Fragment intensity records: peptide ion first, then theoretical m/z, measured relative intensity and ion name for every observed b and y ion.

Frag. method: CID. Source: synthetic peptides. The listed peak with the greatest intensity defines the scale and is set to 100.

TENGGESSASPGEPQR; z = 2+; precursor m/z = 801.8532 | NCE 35
231.098	1	b2
303.178	1	y2
345.140	1	b3
400.230	38	y3
402.162	1	b4
421.212	1	y8^2+
459.183	1	b5
508.244	1	y10^2+
529.273	2	y4
586.294	4	y5
588.226	4	b6
601.276	1	y12^2+
629.787	1	y13^2+
675.258	3	b7
683.347	100	y6
686.808	12	y14^2+
751.329	1	y15^2+
762.290	4	b8
770.379	53	y7
833.327	9	b9
841.416	17	y8
920.359	27	b10
928.448	12	y9
1015.480	20	y10
1017.412	1	b11
1074.433	1	b12
1144.523	4	y11
1201.544	3	y12
1203.476	34	b13
1258.566	5	y13
1300.529	1	b14
1372.609	2	y14
1428.587	3	b15

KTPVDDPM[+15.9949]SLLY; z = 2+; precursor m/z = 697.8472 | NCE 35
230.150	1	b2
295.165	10	y2
327.203	1	b3
408.249	1	y3
426.271	2	b4
450.710	1	b8^2+
494.226	2	b9^2+
495.281	1	y4
550.768	21	b10^2+
607.310	100	b11^2+
642.317	1	y5
656.325	5	b6
739.370	5	y6
753.378	1	b7
854.396	2	y7
900.413	2	b8
969.423	2	y8
987.445	2	b9
1068.492	1	y9
1100.529	21	b10
1165.545	4	y10
1213.613	3	b11
1266.592	1	y11

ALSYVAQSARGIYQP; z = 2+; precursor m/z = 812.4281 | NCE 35
244.129	2	y2
407.193	11	y3
435.224	1	b4
510.267	1	y9^2+
520.277	1	y4
524.283	1	b10^2+
534.292	2	b5
552.793	3	b11^2+
577.298	3	y5
595.320	10	y11^2+
605.329	2	b6
609.336	23	b12^2+
676.852	2	y12^2+
690.867	30	b13^2+
720.367	1	y13^2+
733.388	7	b7
733.399	7	y6
754.896	100	b14^2+
804.436	3	y7
820.420	1	b8
891.457	5	b9
891.468	5	y8
1019.527	2	y9
1047.558	16	b10
1090.564	2	y10
1104.580	5	b11
1189.632	1	y11
1217.664	66	b12
1380.727	22	b13
1508.786	3	b14

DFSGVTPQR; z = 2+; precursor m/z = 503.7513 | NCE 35
175.119	14	y1
251.143	1	y4^2+
263.103	41	b2
303.178	4	y2
329.188	1	y6^2+
350.135	27	b3
372.704	19	y7^2+
400.230	66	y3
407.156	12	b4
446.238	3	y8^2+
501.278	1	y4
600.346	17	y5
607.272	40	b6
657.368	44	y6
704.325	1	b7
744.400	100	y7
832.384	4	b8

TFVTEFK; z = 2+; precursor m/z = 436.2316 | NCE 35
147.113	1	y1
249.123	35	b2
294.181	6	y2
312.174	1	y5^2+
348.192	6	b3
385.708	1	y6^2+
423.224	2	y3
449.239	1	b4
524.271	17	y4
578.282	2	b5
623.340	100	y5
725.350	1	b6
770.408	2	y6

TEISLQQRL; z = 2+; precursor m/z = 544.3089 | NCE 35
231.098	66	b2
272.664	1	y4^2+
288.203	16	y2
329.206	1	y5^2+
344.182	30	b3
372.722	1	y6^2+
416.262	32	y3
429.264	62	y7^2+
431.214	22	b4
478.762	74	b8^2+
493.785	3	y8^2+
544.298	1	b5
544.320	1	y4
657.404	21	y5
672.356	11	b6
744.436	100	y6
800.415	9	b7
857.520	78	y7
956.516	2	b8
986.563	1	y8

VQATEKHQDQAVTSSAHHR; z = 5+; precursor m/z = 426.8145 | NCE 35
156.593	1	y2^2+
175.119	2	y1
203.107	1	y5^3+
225.122	2	y3^2+
228.134	7	b2
232.117	1	y6^3+
260.641	1	y4^2+
265.477	2	b7^3+
265.800	2	y7^3+
298.823	4	y8^3+
299.171	4	b3
304.157	3	y5^2+
308.163	1	b8^3+
312.178	2	y2
322.502	1	y9^3+
329.182	1	b6^2+
346.505	10	b9^3+
347.673	11	y6^2+
365.188	2	y10^3+
389.191	10	b10^3+
397.711	2	b7^2+
398.196	100	y7^2+
400.219	1	b4
403.530	8	y11^3+
412.870	13	b11^3+
445.893	1	b12^3+
446.217	7	y12^3+
447.731	25	y8^2+
449.237	4	y3
461.741	2	b8^2+
479.576	3	b13^3+
483.249	12	y9^2+
491.903	1	y13^3+
508.586	19	b14^3+
519.254	2	b9^2+
520.274	3	y4
529.262	1	b5
534.601	1	y14^3+
537.597	1	b15^3+
547.279	5	y10^2+
561.276	1	b16^3+
577.615	1	y15^3+
583.283	2	b10^2+
604.792	2	y11^2+
606.962	1	b17^3+
607.306	1	y5
611.298	3	y16^3+
618.802	24	b11^2+
634.977	1	y17^3+
652.649	1	b18^3+
657.357	1	b6
668.336	3	b12^2+
668.821	3	y12^2+
677.663	1	y18^3+
694.338	1	y6
718.860	1	b13^2+
737.351	1	y13^2+
794.416	1	b7
795.386	1	y7
801.398	1	y14^2+
805.892	1	b15^2+
841.411	1	b16^2+
894.454	1	y8
922.474	1	b8
1037.501	1	b9

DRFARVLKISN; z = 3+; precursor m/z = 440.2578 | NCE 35
133.061	11	y1
210.106	1	b3^2+
220.093	13	y2
231.140	1	y4^2+
272.135	4	b2
323.675	23	b5^2+
333.177	2	y3
337.216	3	y6^2+
373.209	9	b6^2+
415.266	7	y7^2+
450.785	3	y8^2+
461.272	4	y4
490.241	7	b4
493.798	100	b8^2+
524.319	12	y9^2+
550.340	63	b9^2+
574.356	6	y5
593.856	56	b10^2+
646.342	1	b5
673.424	4	y6
745.410	1	b6
829.525	1	y7
858.494	1	b7
900.562	1	y8
986.589	1	b8
1047.631	1	y9